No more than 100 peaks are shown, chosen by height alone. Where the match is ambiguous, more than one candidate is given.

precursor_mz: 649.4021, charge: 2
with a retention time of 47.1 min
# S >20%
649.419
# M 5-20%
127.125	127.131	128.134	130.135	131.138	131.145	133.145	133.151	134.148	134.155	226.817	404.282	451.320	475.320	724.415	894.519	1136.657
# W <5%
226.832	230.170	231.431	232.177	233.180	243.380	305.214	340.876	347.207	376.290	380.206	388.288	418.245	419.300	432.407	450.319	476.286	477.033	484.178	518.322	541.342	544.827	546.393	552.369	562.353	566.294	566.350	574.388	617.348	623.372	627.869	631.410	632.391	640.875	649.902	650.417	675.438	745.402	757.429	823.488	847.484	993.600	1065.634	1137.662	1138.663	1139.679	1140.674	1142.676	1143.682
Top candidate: [TMTpro]-VAVTGN[Deamidated]K[TMTpro] (confidence 99%)
Modified residues: a TMTpro tag on the N-terminus, deamidation on N6 and a TMTpro tag on K7
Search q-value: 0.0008
Observed mass: 1296.790 Da
Residues whose order the peaks leave open: none
Peak labels: y1 (451.320); y2 (566.350); y3 (623.372); y4 (724.415); y5 (823.488); y6 (894.519); b1 (404.282); b2 (475.320); b3 (574.388); b4 (675.438); b6 (847.484); a1 (376.290); a3 (546.393); cleaved tag (305.214); tag reporter (127.125); tag reporter (127.131); tag reporter (128.134); tag reporter (130.135); tag reporter (131.138); tag reporter (131.145); tag reporter (133.145); tag reporter (133.151); tag reporter (134.148); tag reporter (134.155)

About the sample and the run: The protease here was trypsin. What were the spectra measured on? Orbitrap Fusion Lumos.